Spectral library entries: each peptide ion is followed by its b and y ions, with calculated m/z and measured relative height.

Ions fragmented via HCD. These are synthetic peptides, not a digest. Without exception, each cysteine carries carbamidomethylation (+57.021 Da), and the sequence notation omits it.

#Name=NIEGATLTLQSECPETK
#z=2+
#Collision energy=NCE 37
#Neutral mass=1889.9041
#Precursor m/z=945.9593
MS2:
147.11 [88] (y1),
228.13 [580] (b2),
248.16 [444] (y2),
357.18 [226] (b3),
377.20 [58] (y3),
414.20 [121] (b4),
474.26 [1000] (y4),
485.24 [68] (b5),
586.28 [61] (b6),
634.29 [506] (y5),
763.33 [129] (y6),
850.36 [310] (y7),
978.42 [140] (y8),
1091.50 [150] (y9),
1192.55 [207] (y10),
1305.64 [81] (y11),
1406.68 [58] (y12),
1534.74 [39] (y14)

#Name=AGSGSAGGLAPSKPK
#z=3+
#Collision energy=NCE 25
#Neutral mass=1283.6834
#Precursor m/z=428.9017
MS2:
129.07 [169] (b2),
147.11 [18] (y1),
216.10 [47] (b3),
244.17 [111] (y2),
273.12 [27] (b4),
278.68 [454] (y5++),
314.19 [153] (y6++),
360.15 [22] (b5),
427.76 [82] (y9++),
459.29 [57] (y4),
463.28 [93] (y10++),
506.79 [122] (y11++),
535.30 [207] (y12++),
545.23 [84] (b8),
556.35 [1000] (y5),
578.82 [438] (y13++),
607.33 [433] (y14++),
627.38 [217] (y6),
658.32 [119] (b9),
740.47 [17] (y7),
797.49 [37] (y8),
854.51 [89] (y9),
925.55 [19] (y10)

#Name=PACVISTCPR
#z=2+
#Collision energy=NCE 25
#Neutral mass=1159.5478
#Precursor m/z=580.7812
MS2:
169.10 [306] (b2),
175.12 [19] (y1),
272.17 [108] (y2),
329.13 [513] (b3),
428.20 [575] (b4),
432.20 [199] (y3),
496.74 [261] (y8++),
532.25 [30] (y9++),
533.25 [402] (y4),
541.28 [353] (b5),
620.28 [1000] (y5),
628.31 [163] (b6),
729.36 [18] (b7),
733.37 [977] (y6),
832.43 [523] (y7),
992.47 [746] (y8),
1063.50 [330] (y9)

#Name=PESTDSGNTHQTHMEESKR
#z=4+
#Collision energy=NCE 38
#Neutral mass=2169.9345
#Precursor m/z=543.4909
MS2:
175.12 [712] (y1),
227.10 [699] (b2),
458.72 [654] (y7++),
519.29 [485] (y4),
641.80 [1000] (y10++),
648.33 [790] (y5),
749.35 [654] (y12++),
777.86 [526] (y13++),
779.37 [870] (y6),
821.37 [812] (y14++),
878.89 [621] (y15++),
1017.48 [518] (y8),
1145.54 [472] (y9)

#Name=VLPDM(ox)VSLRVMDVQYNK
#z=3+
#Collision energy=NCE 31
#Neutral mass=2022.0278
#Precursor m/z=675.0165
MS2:
147.11 [462] (y1),
213.16 [428] (b2),
261.16 [417] (y2),
424.22 [288] (y3),
552.28 [90] (y4),
633.34 [105] (y10++),
651.35 [315] (y5),
676.85 [235] (y11++),
726.39 [180] (y12++),
799.91 [331] (y13++),
800.42 [285] (b14++),
857.42 [465] (y14++),
881.95 [48] (b15++),
897.41 [155] (y7),
905.94 [1000] (y15++),
962.49 [55] (y16++)

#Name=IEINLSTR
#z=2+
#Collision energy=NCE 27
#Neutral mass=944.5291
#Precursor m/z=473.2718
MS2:
175.12 [19] (y1),
243.13 [601] (b2),
276.17 [25] (y2),
295.67 [5] (y5++),
352.21 [47] (y6++),
356.22 [28] (b3),
363.20 [158] (y3),
416.73 [2] (y7++),
470.26 [30] (b4),
476.28 [134] (y4),
583.34 [9] (b5),
590.33 [446] (y5),
703.41 [1000] (y6),
832.45 [340] (y7)

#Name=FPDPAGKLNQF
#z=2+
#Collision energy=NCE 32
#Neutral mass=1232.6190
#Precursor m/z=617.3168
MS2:
166.09 [242] (y1),
245.13 [199] (b2),
294.14 [51] (y2),
360.16 [453] (b3),
408.19 [21] (y3),
413.73 [20] (b8++),
437.74 [528] (y8++),
495.26 [34] (y9++),
521.27 [48] (y4),
528.25 [40] (b5),
534.78 [45] (b10++),
543.78 [166] (y10++),
585.27 [57] (b6),
649.37 [48] (y5),
706.39 [253] (y6),
713.36 [89] (b7),
777.43 [194] (y7),
826.45 [43] (b8),
874.48 [1000] (y8),
940.49 [54] (b9),
989.51 [274] (y9),
1086.56 [50] (y10)

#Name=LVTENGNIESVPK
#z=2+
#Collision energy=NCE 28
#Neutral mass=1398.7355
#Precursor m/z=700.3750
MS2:
147.11 [269] (y1),
213.16 [650] (b2),
244.17 [1000] (y2),
314.21 [157] (b3),
343.23 [73] (y3),
430.27 [143] (y4),
443.25 [49] (b4),
479.25 [52] (y9++),
559.31 [218] (y5),
594.30 [284] (y11++),
672.39 [83] (y6),
841.44 [104] (b8),
843.46 [342] (y8),
957.50 [544] (y9),
1086.54 [276] (y10),
1187.59 [856] (y11)

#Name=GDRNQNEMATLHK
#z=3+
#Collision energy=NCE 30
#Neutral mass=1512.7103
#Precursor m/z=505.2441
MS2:
147.11 [154] (y1),
284.17 [491] (y2),
285.17 [110] (y5++),
286.13 [84] (b5++),
329.16 [40] (b3),
343.15 [106] (b6++),
350.69 [40] (y6++),
397.26 [167] (y3),
407.68 [206] (b7++),
415.22 [34] (y7++),
443.20 [153] (b4),
472.24 [39] (y8++),
498.30 [409] (y4),
569.34 [1000] (y5),
571.26 [278] (b5),
685.30 [375] (b6),
700.38 [716] (y6),
814.34 [474] (b7),
829.42 [212] (y7)

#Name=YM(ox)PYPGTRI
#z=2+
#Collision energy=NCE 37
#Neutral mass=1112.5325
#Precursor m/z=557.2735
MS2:
132.10 [2] (y1),
272.17 [31] (y5++),
288.20 [8] (y2),
311.11 [74] (b2),
353.70 [6] (y6++),
389.25 [6] (y3),
402.22 [5] (y7++),
408.16 [14] (b3),
446.27 [25] (y4),
475.74 [3] (y8++),
543.32 [436] (y5),
571.22 [2] (b4),
706.39 [65] (y6),
803.44 [1000] (y7),
950.48 [2] (y8)

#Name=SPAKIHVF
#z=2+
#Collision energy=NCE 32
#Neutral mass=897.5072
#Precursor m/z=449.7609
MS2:
166.09 [447] (y1),
185.09 [607] (b2),
256.13 [180] (b3),
265.15 [391] (y2),
317.69 [375] (b6++),
357.72 [50] (y6++),
367.22 [328] (b7++),
384.22 [138] (b4),
402.21 [368] (y3),
406.24 [894] (y7++),
497.31 [155] (b5),
515.30 [196] (y4),
634.37 [1000] (b6),
643.39 [331] (y5),
714.43 [676] (y6),
733.44 [67] (b7),
811.48 [83] (y7)

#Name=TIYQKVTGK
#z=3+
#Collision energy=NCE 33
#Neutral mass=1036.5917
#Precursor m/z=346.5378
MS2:
147.11 [388] (y1),
204.13 [497] (y2),
215.14 [125] (b2),
266.68 [18] (y5++),
305.18 [1000] (y3),
330.71 [13] (y6++),
404.25 [538] (y4),
412.24 [161] (y7++),
532.35 [584] (y5),
660.40 [177] (y6),
823.47 [91] (y7)

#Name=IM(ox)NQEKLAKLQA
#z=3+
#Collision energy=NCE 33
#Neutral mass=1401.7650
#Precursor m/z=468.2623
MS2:
218.11 [406] (y2),
261.13 [231] (b2),
331.20 [198] (y3),
375.17 [68] (b3),
386.26 [60] (y7++),
437.23 [59] (b7++),
459.29 [270] (y4),
472.75 [115] (b8++),
503.23 [96] (b4),
514.81 [43] (y9++),
530.33 [516] (y5),
536.79 [203] (b9++),
571.83 [528] (y10++),
632.27 [155] (b5),
643.41 [388] (y6),
645.35 [1000] (y11++),
760.37 [155] (b6),
771.51 [188] (y7),
873.45 [47] (b7),
900.55 [147] (y8),
944.49 [95] (b8),
1028.61 [37] (y9),
1072.58 [78] (b9)